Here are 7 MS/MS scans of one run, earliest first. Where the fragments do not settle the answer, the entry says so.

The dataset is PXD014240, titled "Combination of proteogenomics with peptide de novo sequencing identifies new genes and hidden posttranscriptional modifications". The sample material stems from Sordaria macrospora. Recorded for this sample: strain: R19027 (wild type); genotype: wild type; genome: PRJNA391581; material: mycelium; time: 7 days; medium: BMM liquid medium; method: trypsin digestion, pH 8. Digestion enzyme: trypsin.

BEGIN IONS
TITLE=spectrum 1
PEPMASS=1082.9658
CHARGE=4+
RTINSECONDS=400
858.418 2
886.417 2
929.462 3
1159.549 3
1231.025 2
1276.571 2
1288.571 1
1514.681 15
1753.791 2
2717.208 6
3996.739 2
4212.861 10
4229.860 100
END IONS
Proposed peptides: unassigned

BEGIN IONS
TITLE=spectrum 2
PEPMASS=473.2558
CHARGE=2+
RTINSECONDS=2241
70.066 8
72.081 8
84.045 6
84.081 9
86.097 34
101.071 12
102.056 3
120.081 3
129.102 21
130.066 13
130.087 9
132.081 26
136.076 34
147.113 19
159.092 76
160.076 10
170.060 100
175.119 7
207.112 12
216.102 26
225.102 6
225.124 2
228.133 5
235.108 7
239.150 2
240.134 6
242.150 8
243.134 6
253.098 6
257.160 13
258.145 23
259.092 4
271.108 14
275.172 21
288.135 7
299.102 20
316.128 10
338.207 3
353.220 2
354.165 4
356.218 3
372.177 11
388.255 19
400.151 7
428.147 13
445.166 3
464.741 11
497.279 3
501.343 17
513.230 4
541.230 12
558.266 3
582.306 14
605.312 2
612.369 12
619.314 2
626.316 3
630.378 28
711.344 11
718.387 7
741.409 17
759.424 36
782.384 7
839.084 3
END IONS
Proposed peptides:
- ELEWLQK (65%)
Identified fragments: imm(E-H2O) (84.045) | imm(K-NH3) (84.081) | imm(L/I) (86.097) | imm(Q) (101.071) | a1 (102.056) | y1-H2O (129.102) | y1-NH3 (130.087) | y1 (147.113) | imm(W) (159.092) | b2-H2O (225.124) | b2 (243.134) | y2-H2O (257.160) | y2-NH3 (258.145) | y2 (275.172) | b3-H2O (354.165) | b3 (372.177) | y3 (388.255) | parent-NH3++ (464.741)

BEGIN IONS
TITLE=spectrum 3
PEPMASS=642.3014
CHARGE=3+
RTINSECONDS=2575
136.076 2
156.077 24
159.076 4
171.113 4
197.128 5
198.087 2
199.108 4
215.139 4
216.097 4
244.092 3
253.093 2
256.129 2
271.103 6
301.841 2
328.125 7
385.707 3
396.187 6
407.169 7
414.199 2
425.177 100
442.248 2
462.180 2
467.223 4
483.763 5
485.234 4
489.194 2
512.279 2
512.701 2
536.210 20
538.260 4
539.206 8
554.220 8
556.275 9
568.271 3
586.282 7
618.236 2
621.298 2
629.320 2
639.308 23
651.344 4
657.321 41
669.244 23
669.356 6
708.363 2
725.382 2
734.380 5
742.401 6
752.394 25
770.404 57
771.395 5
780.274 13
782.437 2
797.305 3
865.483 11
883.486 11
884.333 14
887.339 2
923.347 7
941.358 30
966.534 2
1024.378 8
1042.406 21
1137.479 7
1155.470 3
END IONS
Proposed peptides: not identified

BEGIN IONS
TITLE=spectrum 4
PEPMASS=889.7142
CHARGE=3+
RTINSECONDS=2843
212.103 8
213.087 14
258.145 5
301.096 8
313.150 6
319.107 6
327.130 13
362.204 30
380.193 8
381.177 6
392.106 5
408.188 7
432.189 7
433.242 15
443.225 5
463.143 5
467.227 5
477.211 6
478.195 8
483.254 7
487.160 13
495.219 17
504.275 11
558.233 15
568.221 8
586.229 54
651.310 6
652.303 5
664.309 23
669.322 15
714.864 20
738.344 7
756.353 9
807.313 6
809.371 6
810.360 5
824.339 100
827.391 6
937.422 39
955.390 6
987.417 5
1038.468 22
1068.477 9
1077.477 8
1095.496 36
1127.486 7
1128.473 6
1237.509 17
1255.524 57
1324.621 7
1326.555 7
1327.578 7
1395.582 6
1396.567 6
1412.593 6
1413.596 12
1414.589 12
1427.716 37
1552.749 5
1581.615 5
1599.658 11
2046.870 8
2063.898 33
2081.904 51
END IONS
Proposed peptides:
- YPEETERYGSGGSDEFGHLFQDF (60%)
Identified fragments: y5-H2O (651.310) | y5-NH3 (652.303) | y5 (669.322) | b8 (1068.477) | y10-NH3 (1237.509) | b12 (1326.555) | b13-H2O (1395.582) | b13-NH3 (1396.567) | b13 (1413.596) | b13 M+1 (1414.589) | y15 (1599.658)

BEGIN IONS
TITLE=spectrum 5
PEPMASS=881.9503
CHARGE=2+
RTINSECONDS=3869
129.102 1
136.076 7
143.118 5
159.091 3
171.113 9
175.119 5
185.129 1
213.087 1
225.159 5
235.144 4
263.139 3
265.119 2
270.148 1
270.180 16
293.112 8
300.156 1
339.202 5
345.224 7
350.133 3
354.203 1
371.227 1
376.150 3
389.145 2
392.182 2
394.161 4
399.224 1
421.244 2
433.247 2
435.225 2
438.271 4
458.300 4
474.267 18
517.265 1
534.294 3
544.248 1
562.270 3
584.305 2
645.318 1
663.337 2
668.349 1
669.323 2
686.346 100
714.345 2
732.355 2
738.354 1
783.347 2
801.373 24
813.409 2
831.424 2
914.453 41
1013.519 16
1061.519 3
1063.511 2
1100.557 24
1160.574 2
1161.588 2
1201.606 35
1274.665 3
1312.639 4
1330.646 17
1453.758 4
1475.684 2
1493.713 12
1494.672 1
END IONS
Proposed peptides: not identified

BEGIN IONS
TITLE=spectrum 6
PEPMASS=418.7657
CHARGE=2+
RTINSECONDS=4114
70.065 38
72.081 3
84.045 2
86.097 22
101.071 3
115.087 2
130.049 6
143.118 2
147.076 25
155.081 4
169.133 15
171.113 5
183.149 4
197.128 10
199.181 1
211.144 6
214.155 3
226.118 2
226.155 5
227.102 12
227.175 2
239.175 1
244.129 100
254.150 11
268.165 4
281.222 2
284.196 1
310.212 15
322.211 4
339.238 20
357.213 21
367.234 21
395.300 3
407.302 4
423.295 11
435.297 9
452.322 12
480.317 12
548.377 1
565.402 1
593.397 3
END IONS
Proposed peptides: unknown

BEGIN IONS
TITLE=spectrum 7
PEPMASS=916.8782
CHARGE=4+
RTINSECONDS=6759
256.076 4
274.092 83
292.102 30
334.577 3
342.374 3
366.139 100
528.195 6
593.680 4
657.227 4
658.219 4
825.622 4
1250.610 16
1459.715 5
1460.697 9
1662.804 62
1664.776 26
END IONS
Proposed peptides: none found